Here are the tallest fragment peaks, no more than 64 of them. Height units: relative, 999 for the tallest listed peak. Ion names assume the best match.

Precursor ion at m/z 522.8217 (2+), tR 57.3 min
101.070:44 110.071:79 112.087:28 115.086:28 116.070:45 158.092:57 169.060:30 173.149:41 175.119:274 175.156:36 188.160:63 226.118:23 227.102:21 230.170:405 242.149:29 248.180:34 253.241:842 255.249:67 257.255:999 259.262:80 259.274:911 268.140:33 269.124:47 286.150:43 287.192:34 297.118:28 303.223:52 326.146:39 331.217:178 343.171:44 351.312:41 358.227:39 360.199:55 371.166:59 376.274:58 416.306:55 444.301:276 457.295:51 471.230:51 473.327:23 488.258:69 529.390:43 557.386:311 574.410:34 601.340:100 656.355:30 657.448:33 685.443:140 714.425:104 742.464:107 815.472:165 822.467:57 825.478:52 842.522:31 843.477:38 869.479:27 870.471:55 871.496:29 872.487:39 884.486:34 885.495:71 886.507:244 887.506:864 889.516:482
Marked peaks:
- immonium Q, 101.070
- immonium R-NH3, 112.087
- y1-NH3, 158.092
- y1, 175.119
- tag ion, 230.170
- y2-NH3, 286.150
- a1, 303.223
- b1, 331.217
- y3-NH3, 343.171
- y3, 360.199
- a2, 416.306
- b2, 444.301
- y4-NH3, 471.230
- y4, 488.258
- a3, 529.390
- b3, 557.386
- y5, 601.340
- a4, 657.448
- b4, 685.443
- y6, 714.425
- b5, 742.464
Possible peptides:
  [+229.1629]-TILQGQR - 0.99
Chemical formula: C42[13C]4H82N13[15N]O13; Precursor mass error: -0.2 ppm; Matched intensity: 29%; Protein match: Large ribosomal subunit protein uL13 (MGAL_10B071448, A0A8B6G7J5); Protein positions: 27-33; Order taken from the database: none

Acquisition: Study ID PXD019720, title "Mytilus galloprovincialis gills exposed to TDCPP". Origin (species): Mytilus galloprovincialis. Experimental condition: run type: fraction series; material: gills; mixed conditions: control, solvent control (acetone) and TDCPP 10 µg/L at 7 and 28 days; extract: high pH reversed-phase peptide fraction; fraction: fraction 6. Digestion protease: trypsin. Note that the instrument was LTQ Orbitrap Elite.